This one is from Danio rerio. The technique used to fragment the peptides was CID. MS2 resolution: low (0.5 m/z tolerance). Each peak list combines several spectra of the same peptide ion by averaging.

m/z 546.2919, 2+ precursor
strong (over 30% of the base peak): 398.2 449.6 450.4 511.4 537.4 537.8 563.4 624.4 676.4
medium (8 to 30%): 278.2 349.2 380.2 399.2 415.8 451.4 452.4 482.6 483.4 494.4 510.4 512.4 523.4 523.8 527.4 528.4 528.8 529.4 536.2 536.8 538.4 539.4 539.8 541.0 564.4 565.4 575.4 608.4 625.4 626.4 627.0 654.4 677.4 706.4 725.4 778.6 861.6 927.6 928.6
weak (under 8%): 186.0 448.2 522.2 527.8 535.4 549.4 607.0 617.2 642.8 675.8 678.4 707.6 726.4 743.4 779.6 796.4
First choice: ETGQIITAMK
Confidence: near certain, 99%
Mods: none | Intensity explained: 49% | Backbone bonds with an ion: 6 of 9 | Order not shown by the fragments: E1-T2, G3-Q4, M9-K10
Ions assigned: 278.2 [y2], 349.2 [y3], 398.2 [b4-H2O], 450.4 [y4], 451.4 [y4 M+1], 511.4 [b5-H2O], 512.4 [b5-H2O M+1], 537.4 [precursor-H2O++], 563.4 [y5], 564.4 [y5 M+1], 624.4 [b6-H2O], 676.4 [y6], 677.4 [y6 M+1], 725.4 [b7-H2O], 743.4 [b7], 796.4 [b8-H2O], 861.6 [y8], 927.6 [b9-H2O]